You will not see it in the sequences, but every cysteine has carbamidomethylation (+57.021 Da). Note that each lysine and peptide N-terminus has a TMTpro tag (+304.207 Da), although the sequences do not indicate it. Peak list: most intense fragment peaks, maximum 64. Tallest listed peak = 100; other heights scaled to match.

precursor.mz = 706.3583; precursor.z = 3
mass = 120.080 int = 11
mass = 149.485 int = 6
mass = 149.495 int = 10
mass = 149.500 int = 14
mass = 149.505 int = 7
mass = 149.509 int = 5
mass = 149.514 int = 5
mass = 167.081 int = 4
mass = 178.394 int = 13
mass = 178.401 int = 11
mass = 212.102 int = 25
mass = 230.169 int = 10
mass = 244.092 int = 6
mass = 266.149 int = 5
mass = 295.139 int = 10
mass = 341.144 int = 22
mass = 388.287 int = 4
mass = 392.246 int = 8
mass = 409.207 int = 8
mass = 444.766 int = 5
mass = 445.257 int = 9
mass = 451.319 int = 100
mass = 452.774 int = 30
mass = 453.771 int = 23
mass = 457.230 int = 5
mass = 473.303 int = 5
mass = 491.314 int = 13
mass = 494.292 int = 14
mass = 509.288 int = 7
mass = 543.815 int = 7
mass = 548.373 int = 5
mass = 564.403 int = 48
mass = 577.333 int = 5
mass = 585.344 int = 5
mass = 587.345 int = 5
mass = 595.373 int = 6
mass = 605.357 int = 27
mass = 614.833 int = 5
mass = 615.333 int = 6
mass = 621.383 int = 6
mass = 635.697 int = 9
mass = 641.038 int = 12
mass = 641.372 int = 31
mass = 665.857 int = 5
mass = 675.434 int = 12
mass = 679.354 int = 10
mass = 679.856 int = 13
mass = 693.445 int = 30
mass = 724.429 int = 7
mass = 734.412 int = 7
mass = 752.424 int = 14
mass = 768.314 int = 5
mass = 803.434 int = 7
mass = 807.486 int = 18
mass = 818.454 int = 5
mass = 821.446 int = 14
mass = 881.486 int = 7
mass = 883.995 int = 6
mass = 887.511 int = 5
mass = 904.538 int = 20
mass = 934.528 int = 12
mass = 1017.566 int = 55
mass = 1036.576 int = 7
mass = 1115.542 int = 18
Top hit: SVNFS[+79.9663]LT[+79.9663]PNEIK, firm
PTMs: phosphorylation on S5 and phosphorylation on T7; Formula: C76[13C]14H149N17[15N]4O32P2; Precursor error: +1.3 ppm; Explained intensity: 55%; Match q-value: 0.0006; Protein match: Microtubule-associated protein 1B (MAP1B, P46821); Position in protein: 1276-1287; Protein's organism: Homo sapiens; Neutral mass: 2116.053 Da; Order not shown by the fragments: S5-T7
Annotated peaks: imm(F) (120.080), internal-PN (212.102), internal-NE (244.092), internal-PNE (341.144), b(1) (392.246), y(1) (451.319), y(5)++ (452.774), b(2)-H2O (473.303), b(2) (491.314), y(6)-H3PO4++ (494.292), y(2) (564.403), b(3)-H2O (587.345), b(3) (605.357), y(3)-H2O (675.434), y(3) (693.445), a(4) (724.429), b(4)-H2O (734.412), b(4) (752.424), y(4) (807.486), b(5)-H3PO4 (821.446), y(5)-NH3 (887.511), y(5) (904.538), b(6)-H3PO4 (934.528), b(7)-H3PO4 (1115.542)

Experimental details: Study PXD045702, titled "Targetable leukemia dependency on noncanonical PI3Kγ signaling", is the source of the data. Derived from Homo sapiens. Recorded for this sample: extract: phosphopeptide enrichment (Fe-NTA). Digestion was done with trypsin. Acquisition: HCD on Orbitrap Fusion Lumos.